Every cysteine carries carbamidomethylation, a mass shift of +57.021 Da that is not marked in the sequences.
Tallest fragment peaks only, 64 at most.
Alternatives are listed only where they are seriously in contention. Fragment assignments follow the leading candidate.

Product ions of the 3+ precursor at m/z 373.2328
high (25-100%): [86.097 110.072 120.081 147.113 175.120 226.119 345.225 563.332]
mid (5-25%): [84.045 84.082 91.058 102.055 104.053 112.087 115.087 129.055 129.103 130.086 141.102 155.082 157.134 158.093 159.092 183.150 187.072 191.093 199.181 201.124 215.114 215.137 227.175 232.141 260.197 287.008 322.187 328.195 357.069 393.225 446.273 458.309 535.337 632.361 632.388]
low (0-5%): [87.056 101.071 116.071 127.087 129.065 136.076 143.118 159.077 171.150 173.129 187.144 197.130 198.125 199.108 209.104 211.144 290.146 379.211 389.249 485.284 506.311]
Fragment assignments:
* 86.097 = L/I immonium
* 110.072 = H immonium
* 112.087 = R-NH3 immonium
* 127.087 = internal-GP-CO
* 155.082 = internal-GP
* 157.134 = a_2
* 158.093 = y_1-NH3
* 175.120 = y_1
* 183.150 = internal-PI-CO
* 199.181 = internal-IL-CO
* 209.104 = internal-HA
* 211.144 = internal-PI
* 215.114 = y_2-NH3
* 227.175 = internal-IL
* 232.141 = y_2
* 322.187 = b_3
* 345.225 = y_3
* 379.211 = internal-HALG
* 393.225 = b_4
* 458.309 = y_4
* 506.311 = b_5
* 535.337 = a_6
* 563.332 = b_6
Ranking: {"ALHALGPILGR": "very strong, 99%"}
Precursor error: -0.2 ppm | Intensity explained: 53% | Bonds covered: 8 of 10 | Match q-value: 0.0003 | From protein: Zinc-type alcohol dehydrogenase-like protein (SRIMR7_35240, A0ABY3ZDF2) | Position in protein: 125-135 | Organism: Streptomyces rimosus | Observed mass: 1116.677 Da

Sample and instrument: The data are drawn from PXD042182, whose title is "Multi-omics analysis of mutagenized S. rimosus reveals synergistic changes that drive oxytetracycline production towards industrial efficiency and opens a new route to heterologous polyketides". Sampled organism(s): Streptomyces rimosus subsp. rimosus. Recorded for this sample: material: cells. Digested with trypsin. The data come from Q Exactive HF. Processing: isotope clusters collapsed and converted to charge 1; other peaks left as measured.